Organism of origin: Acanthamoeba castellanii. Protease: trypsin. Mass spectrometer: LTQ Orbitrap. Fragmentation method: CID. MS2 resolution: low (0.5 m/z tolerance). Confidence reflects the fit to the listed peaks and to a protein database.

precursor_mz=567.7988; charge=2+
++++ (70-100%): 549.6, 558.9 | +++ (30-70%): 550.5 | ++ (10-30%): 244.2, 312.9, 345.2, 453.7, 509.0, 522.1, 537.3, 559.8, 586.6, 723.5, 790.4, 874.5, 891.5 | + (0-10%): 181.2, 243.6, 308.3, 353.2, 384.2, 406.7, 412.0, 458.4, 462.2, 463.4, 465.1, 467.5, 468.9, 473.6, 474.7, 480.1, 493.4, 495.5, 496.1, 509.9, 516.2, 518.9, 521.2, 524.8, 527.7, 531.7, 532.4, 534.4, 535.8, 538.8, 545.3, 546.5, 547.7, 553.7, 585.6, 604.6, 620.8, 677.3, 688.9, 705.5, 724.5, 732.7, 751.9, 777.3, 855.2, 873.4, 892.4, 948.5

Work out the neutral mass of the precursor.
In daltons, 1133.583, from (m/z − 1.00728) × 2.

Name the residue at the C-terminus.
Lysine, K.

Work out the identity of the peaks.
181.2 [b2-18]; 244.2 [y2]; 345.2 [y3]; 384.2 [a4]; 458.4 [y4]; 468.9 [y8^2]; 558.9 [prec-18^2]; 586.6 [y5]; 677.3 [b6]; 705.5 [y6-18]; 723.5 [y6]; 790.4 [b7]; 873.4 [b8-18]; 874.5 [b8-17]; 891.5 [b8]; 892.4 [b8 isotope]

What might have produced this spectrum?
* [-17.0265]-QSNVHQLTPK | 99%